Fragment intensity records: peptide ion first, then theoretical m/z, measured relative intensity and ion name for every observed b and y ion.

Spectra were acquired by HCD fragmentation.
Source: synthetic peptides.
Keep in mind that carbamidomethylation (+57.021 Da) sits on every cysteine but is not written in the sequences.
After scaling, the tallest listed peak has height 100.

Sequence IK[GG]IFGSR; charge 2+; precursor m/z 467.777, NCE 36
175.12 = 14 "y1"
262.15 = 3 "y2"
319.17 = 14 "y3"
356.23 = 10 "b2"
411.24 = 6 "y6 2+"
466.24 = 52 "y4"
469.31 = 3 "b3"
579.32 = 100 "y5"
673.40 = 2 "b5"
821.46 = 46 "y6"

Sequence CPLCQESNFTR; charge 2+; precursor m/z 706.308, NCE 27
175.12 = 13 "y1"
258.09 = 15 "b2"
276.17 = 12 "y2"
371.17 = 89 "b3"
423.24 = 9 "y3"
521.22 = 14 "y8 2+"
531.21 = 23 "b4"
537.28 = 12 "y4"
577.77 = 7 "y9 2+"
624.31 = 35 "y5"
626.29 = 71 "y10 2+"
659.26 = 7 "b5"
753.35 = 45 "y6"
788.31 = 7 "b6"
875.34 = 3 "b7"
881.41 = 71 "y7"
989.38 = 2 "b8"
1041.44 = 100 "y8"
1136.45 = 3 "b9"
1154.53 = 42 "y9"
1237.50 = 2 "b10"
1251.58 = 6 "y10"

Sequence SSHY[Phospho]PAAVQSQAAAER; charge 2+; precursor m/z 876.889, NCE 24
175.12 = 4 "y1"
312.13 = 12 "b3"
375.20 = 3 "y3"
517.27 = 4 "y5"
555.16 = 80 "b4"
721.33 = 9 "y13 2+"
723.25 = 4 "b6"
732.36 = 4 "y7"
789.86 = 54 "y14 2+"
794.29 = 5 "b7"
833.37 = 2 "y15 2+"
860.42 = 15 "y8"
893.36 = 12 "b8"
959.49 = 10 "y9"
1021.41 = 4 "b9"
1030.53 = 3 "y10"
1198.62 = 100 "y12"
1378.58 = 3 "b13"
1441.65 = 11 "y13"
1578.66 = 3 "b15"

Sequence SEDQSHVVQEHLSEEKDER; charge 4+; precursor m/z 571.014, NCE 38
175.12 = 35 "y1"
217.08 = 38 "b2"
269.13 = 3 "y6 3+"
304.16 = 100 "y2"
332.11 = 5 "b3"
338.67 = 2 "y5 2+"
381.52 = 1 "y9 3+"
419.19 = 24 "y3"
446.70 = 6 "y7 2+"
467.22 = 4 "y11 3+"
500.24 = 2 "y12 3+"
503.25 = 9 "y8 2+"
547.20 = 1 "b5"
547.28 = 18 "y4"
571.78 = 20 "y9 2+"
578.95 = 6 "y14 3+"
607.96 = 5 "y15 3+"
636.30 = 8 "y10 2+"
638.78 = 3 "b11 2+"
650.65 = 1 "y16 3+"
676.33 = 20 "y5"
684.26 = 4 "b6"
688.99 = 11 "y17 3+"
700.33 = 7 "y11 2+"
732.01 = 1 "y18 3+"
749.86 = 25 "y12 2+"
783.33 = 5 "b7"
799.39 = 24 "y13 2+"
805.37 = 20 "y6"
867.92 = 7 "y14 2+"
882.40 = 4 "b8"
892.40 = 98 "y7"
911.44 = 5 "y15 2+"
1005.48 = 45 "y8"
1010.45 = 1 "b9"
1139.50 = 2 "b10"
1142.54 = 11 "y9"
1271.59 = 7 "y10"
1399.64 = 2 "y11"
1498.71 = 2 "y12"

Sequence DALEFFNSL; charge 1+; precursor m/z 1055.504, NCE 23
187.07 = 3 "b2"
300.16 = 15 "b3"
333.18 = 11 "y3"
429.20 = 56 "b4"
480.25 = 29 "y4"
576.27 = 100 "b5"
627.31 = 53 "y5"
723.33 = 100 "b6"
756.36 = 28 "y6"
837.38 = 44 "b7"
869.44 = 14 "y7"
924.41 = 82 "b8"